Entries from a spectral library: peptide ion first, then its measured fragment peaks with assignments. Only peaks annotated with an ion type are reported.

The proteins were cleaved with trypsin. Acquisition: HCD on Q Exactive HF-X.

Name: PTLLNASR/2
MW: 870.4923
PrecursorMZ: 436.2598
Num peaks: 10
158.095 13 y1-NH3
171.116 49 a2
175.122 34 y1
181.100 30 b2-H2O
199.111 36 b2
294.185 23 b3-H2O
447.238 38 y4
560.318 100 y5
673.409 78 y6
774.458 75 y7
ID confidence: 0.99

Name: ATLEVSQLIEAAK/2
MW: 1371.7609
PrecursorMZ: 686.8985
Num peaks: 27
129.104 19 y1-H2O
130.088 7 y1-NH3
145.099 18 a2
147.115 21 y1
155.084 11 b2-H2O
173.095 28 b2
187.147 12 TL-CO internal
201.126 9 y2-NH3
215.142 33 TL internal
218.154 11 y2
229.122 10 EV internal
243.138 61 LE internal
268.170 60 b3-H2O
286.181 11 b3
289.192 21 y3
342.207 19 LEV internal
344.186 10 TLE internal
387.231 12 a4
415.224 36 b4
418.235 31 y4
531.322 24 y5
644.408 22 y6
772.469 15 y7
859.501 100 y8
958.571 66 y9
1087.616 43 y10
1200.706 15 y11
ID confidence: 0.99